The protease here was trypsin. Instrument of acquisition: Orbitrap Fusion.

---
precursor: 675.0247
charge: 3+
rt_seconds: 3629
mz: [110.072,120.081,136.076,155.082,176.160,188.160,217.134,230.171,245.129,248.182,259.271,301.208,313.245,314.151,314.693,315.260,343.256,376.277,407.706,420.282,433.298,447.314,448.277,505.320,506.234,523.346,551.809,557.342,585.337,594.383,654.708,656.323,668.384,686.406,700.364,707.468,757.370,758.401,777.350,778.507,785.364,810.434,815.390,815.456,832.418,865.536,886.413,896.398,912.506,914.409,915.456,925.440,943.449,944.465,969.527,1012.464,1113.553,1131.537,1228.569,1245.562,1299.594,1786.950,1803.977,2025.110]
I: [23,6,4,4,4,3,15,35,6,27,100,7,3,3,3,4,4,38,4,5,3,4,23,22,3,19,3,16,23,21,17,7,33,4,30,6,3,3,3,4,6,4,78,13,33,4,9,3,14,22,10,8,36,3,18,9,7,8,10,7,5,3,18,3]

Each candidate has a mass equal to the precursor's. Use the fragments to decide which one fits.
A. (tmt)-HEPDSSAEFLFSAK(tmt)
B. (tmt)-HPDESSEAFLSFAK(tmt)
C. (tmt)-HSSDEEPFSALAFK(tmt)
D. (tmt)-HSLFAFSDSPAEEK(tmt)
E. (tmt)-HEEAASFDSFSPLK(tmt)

Which one? C, (tmt)-HSSDEEPFSALAFK(tmt).

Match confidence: 0.99
Identified fragments:
376.277 y1
523.346 y2
594.383 y3
707.468 y4
778.507 y5
865.536 y6
656.323 b4
785.364 b5
914.409 b6
506.234 b7++
1245.562 b9
896.398 b6-H2O
815.390 b13-H2O++
757.370 a5
886.413 a6
110.072 immonium H
120.081 immonium F
230.171 whole tag
Apparently also in the isolation window: (tmt)-AFHNDQLGPFYEK(tmt) (3+, m/z 675.36): b2 448.277, y2 505.320, b3 585.337, y3 668.384, y4 815.456, y5 912.506, y6 969.527